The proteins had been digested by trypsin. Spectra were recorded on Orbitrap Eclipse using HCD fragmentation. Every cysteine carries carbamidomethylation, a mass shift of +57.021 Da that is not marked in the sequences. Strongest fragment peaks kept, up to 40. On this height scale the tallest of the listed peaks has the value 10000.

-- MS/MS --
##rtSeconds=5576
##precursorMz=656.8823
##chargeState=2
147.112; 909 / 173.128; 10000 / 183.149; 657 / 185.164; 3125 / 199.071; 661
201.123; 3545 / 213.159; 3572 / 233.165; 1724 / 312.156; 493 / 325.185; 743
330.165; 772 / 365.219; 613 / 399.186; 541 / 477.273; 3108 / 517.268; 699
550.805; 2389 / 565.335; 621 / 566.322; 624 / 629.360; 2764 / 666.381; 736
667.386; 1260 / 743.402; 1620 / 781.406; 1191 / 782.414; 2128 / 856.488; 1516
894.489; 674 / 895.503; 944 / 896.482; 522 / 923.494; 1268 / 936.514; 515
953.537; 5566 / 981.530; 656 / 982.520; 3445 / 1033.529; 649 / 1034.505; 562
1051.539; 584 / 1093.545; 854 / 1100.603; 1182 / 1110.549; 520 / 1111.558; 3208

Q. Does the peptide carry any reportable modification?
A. No, there is none to report.

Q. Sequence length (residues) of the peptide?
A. Number of residues: 12.

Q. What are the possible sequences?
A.
1) VLFPLNPQLGSK | 99%

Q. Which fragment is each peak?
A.
147.11  y1
629.36  y6
743.40  y7
856.49  y8
953.54  y9
477.27  y9^2+
1100.60  y10
550.81  y10^2+
213.16  b2
936.51  y9-NH3
667.39  b6-NH3
185.16  a2
325.19  internal PLN
Probably co-isolated: SLESLDTSLFAK (2+, m/z 655.84): b2 201.12, b3 330.17, y3 365.22, y5 565.34, y6 666.38, y7 781.41, y8 894.49